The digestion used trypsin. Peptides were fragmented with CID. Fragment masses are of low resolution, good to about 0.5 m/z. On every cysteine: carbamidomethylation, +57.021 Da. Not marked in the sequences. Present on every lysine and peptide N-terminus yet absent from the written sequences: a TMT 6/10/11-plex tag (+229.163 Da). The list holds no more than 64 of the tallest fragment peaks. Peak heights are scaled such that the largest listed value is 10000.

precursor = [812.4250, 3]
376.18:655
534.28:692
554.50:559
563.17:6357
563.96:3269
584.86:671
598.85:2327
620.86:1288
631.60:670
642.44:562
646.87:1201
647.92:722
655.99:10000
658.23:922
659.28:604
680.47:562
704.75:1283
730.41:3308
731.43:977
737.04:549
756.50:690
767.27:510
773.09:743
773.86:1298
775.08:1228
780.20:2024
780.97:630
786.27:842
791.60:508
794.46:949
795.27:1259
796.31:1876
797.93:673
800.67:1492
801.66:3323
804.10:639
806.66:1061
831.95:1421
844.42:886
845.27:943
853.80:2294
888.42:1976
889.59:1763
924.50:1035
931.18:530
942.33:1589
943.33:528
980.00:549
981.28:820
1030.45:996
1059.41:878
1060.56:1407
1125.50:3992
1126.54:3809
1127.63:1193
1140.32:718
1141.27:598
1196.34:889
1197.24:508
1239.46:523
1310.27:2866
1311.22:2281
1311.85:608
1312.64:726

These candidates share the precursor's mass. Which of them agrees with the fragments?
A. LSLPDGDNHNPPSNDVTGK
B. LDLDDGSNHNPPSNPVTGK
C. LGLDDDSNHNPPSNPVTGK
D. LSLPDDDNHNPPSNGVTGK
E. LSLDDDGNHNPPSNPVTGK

Answer E: LSLDDDGNHNPPSNPVTGK. How many b and y ions match? 5 for A, 18 for B, 17 for C, 5 for D and 22 for E.

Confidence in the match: confident, 99%
Fragment annotation: 376.18 -> y1, 534.28 -> y3, 563.17 -> y9++, 598.85 -> b9++, 646.87 -> b10-H2O++, 655.99 -> b10++, 658.23 -> b4, 704.75 -> b11++, 730.41 -> y5, 731.43 -> y5 iso1, 737.04 -> y12-H2O++, 796.31 -> b13++, 806.66 -> parent-H2O+++, 831.95 -> y14++, 844.42 -> y6, 853.80 -> b14++, 888.42 -> b6, 1030.45 -> b18++, 1059.41 -> b8, 1125.50 -> y9, 1196.34 -> b9, 1197.24 -> b9 iso1, 1239.46 -> y10